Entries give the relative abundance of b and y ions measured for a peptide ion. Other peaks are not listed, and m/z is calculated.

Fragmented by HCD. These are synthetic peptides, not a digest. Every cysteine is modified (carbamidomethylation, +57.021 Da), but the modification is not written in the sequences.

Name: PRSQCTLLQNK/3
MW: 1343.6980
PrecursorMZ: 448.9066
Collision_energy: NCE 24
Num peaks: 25
147.113 5 y1
235.130 11 b4²⁺
251.653 7 y4²⁺
254.161 6 b2
261.156 21 y2
308.195 5 y5²⁺
315.145 21 b5²⁺
341.193 2 b3
358.719 2 y6²⁺
365.669 23 b6²⁺
389.214 22 y3
422.211 10 b7²⁺
438.734 4 y7²⁺
469.252 24 b4
478.753 3 b8²⁺
502.298 100 y4
599.803 2 b10²⁺
615.382 63 y5
624.330 4 y10²⁺
629.282 14 b5
716.430 29 y6
730.330 30 b6
843.414 15 b7
876.461 5 y7
956.498 3 b8

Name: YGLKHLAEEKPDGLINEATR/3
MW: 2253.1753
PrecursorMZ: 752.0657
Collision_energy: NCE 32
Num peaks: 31
175.119 9 y1
221.092 7 b2
334.176 5 b3
347.204 7 y3
456.751 3 b8²⁺
476.246 4 y4
521.272 8 b9²⁺
543.283 34 y10²⁺
585.319 20 b10²⁺
590.289 27 y5
599.330 3 b5
607.330 10 y11²⁺
671.852 5 y12²⁺
691.359 9 b12²⁺
703.373 24 y6
712.414 16 b6
771.892 13 y14²⁺
783.451 13 b7
816.457 6 y7
828.434 16 y15²⁺
873.479 40 y8
896.963 35 y16²⁺
912.494 13 b8
961.010 5 y17²⁺
988.506 18 y9
1040.539 3 b19²⁺
1041.536 22 b9
1085.559 100 y10
1169.631 13 b10
1471.739 3 y13
1542.776 3 y14

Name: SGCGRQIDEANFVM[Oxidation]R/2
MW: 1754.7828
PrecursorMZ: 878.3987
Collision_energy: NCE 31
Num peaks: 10
175.119 27 y1
518.214 13 b5
668.291 7 b12²⁺
753.371 7 y6
874.384 100 b8
882.414 33 y7
997.441 7 y8
1003.426 13 b9
1188.506 7 b11
1335.575 7 b12

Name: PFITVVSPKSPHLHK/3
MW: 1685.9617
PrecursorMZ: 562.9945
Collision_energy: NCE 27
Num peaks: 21
147.113 6 y1
245.128 45 b2
284.172 11 y2
358.213 9 b3
397.256 2 y3
459.260 2 b4
472.277 11 y8²⁺
515.793 11 y9²⁺
558.329 4 b5
565.327 8 y10²⁺
614.862 8 y11²⁺
631.367 7 y5
645.864 2 b12²⁺
657.397 3 b6
665.385 46 y12²⁺
718.399 7 y6
721.928 100 y13²⁺
795.462 57 y14²⁺
943.547 10 y8
1030.579 7 y9
1129.648 4 y10

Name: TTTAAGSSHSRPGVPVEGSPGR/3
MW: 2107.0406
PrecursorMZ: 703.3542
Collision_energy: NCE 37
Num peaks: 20
175.119 6 y1
203.103 18 b2
304.150 4 b3
329.193 7 y3
399.709 12 y8²⁺
473.247 26 y5
602.289 28 y6
647.847 13 y13²⁺
701.358 4 y7
716.376 19 y14²⁺
759.892 26 y15²⁺
798.410 30 y8
803.408 19 y16²⁺
814.369 4 b9
831.919 100 y17²⁺
867.438 91 y18²⁺
902.956 68 y19²⁺
953.480 71 y20²⁺
1051.553 22 y11
1057.502 3 b11

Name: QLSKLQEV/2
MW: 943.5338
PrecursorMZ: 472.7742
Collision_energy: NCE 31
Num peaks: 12
118.086 92 y1
242.150 40 b2
247.129 15 y2
375.187 15 y3
414.235 37 b7²⁺
457.277 21 b4
488.271 11 y4
570.361 36 b5
616.366 15 y5
703.398 100 y6
816.483 12 y7
827.462 8 b7

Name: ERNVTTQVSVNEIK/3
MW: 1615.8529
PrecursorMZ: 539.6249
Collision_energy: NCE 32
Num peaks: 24
147.113 13 y1
250.135 1 b4²⁺
260.197 15 y2
286.151 3 b2
300.659 10 b5²⁺
345.195 2 y6²⁺
351.182 2 b6²⁺
389.239 4 y3
394.729 2 y7²⁺
400.194 11 b3
415.212 3 b7²⁺
464.746 2 b8²⁺
499.262 31 b4
503.282 26 y4
508.262 2 b9²⁺
600.310 33 b5
602.351 21 y5
689.383 100 y6
701.358 20 b6
788.451 49 y7
829.416 54 b7
916.510 8 y8
928.485 3 b8
1017.557 5 y9

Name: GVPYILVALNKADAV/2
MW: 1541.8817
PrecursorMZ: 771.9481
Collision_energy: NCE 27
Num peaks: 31
118.086 8 y1
157.097 8 b2
189.123 27 y2
254.150 10 b3
304.150 7 y3
417.213 14 b4
503.282 16 y5
507.303 1 y10²⁺
530.297 49 b5
584.858 2 b11²⁺
617.325 43 y6
620.377 2 b12²⁺
643.381 47 b6
677.890 10 b13²⁺
693.903 100 y13²⁺
713.409 8 b14²⁺
730.409 48 y7
742.450 23 b7
801.446 89 y8
813.487 16 b8
900.515 72 y9
926.571 8 b9
1013.599 71 y10
1040.614 2 b10
1126.683 23 y11
1168.709 1 b11
1239.746 9 b12
1289.746 8 y12
1354.773 13 b13
1386.799 10 y13
1425.810 4 b14